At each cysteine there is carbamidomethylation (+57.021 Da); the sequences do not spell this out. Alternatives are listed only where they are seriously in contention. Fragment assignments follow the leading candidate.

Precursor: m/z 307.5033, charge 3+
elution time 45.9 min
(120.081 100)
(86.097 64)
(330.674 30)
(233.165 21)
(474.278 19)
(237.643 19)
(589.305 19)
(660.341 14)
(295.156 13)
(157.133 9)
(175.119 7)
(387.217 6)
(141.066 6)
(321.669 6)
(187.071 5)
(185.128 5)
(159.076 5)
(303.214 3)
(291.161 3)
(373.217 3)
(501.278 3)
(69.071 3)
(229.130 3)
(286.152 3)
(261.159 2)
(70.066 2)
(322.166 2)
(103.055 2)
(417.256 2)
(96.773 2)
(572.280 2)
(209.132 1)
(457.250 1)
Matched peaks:
ion	m/z
Imm-L/I	86.10
Imm-F	120.08
internal IA-CO	157.13
internal AD-CO	159.08
y1	175.12
internal IA	185.13
internal AD	187.07
y3^2+	209.13
y4-NH3^2+	229.13
a2	233.17
y4^2+	237.64
b2	261.16
y5-H2O^2+	286.15
y5^2+	295.16
y2	303.21
y6-H2O^2+	321.67
y6^2+	330.67
y7^2+	387.22
y3	417.26
y4-NH3	457.25
y4	474.28
y5-NH3	572.28
y5	589.31
y6	660.34
Call: FIADGNKR (almost certain, 99%)
Mods: none | Monoisotopic mass: 919.4876 Da | Matched intensity: 93% | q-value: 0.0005 | Precursor neutral mass: 919.488 Da | Cleavage: one end was not made by the enzyme

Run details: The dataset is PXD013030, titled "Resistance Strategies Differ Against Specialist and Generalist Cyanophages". Recorded for this sample: organism: Synechococcus; treatment: cyanophage infection. Digestion was done with trypsin. How were the spectra acquired? On Q Exactive, using HCD.